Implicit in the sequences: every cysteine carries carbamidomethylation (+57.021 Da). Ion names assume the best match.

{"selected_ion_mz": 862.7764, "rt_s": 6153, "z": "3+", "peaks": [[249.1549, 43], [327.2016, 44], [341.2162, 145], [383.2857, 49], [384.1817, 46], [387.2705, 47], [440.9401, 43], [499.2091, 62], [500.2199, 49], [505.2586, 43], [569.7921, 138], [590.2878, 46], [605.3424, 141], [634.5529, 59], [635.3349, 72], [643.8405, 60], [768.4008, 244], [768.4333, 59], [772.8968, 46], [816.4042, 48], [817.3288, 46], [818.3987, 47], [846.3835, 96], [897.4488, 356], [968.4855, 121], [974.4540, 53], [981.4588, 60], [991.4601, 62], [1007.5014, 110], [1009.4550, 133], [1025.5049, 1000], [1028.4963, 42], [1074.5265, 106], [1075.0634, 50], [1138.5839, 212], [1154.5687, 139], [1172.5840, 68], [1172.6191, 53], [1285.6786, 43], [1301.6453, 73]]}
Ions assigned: internal-VQV (327.20) | b3 (341.22) | y3 (387.27) | internal-PANTD (499.21) | y10++ (569.79) | y5 (605.34) | y6 (768.40) | y13-NH3++ (772.90) | y14-NH3++ (816.40) | y7 (897.45) | y8 (968.49) | y17-NH3++ (981.46) | b10-H2O (1007.50) | y9 (1025.50) | y10 (1138.58) | b11-H2O (1154.57) | b11 (1172.58) | b12 (1285.68) | y11 (1301.65)
Plausible peptides:
1. LVQVPANTDSFLYLGAEYMSIVR (90%)
Molecular formula: C118H184N28O35S
Theoretical neutral mass: 2585.3200 Da
Mass error: -4.9 ppm
Intensity explained: 71%
Measured neutral mass: 2585.307 Da
Order not shown by the fragments: L1-Q3, V4-F11, M19-S20, I21-R23

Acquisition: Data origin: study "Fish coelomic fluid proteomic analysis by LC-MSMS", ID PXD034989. Peptides were produced with trypsin as the protease. The peptides were measured on timsTOF Pro.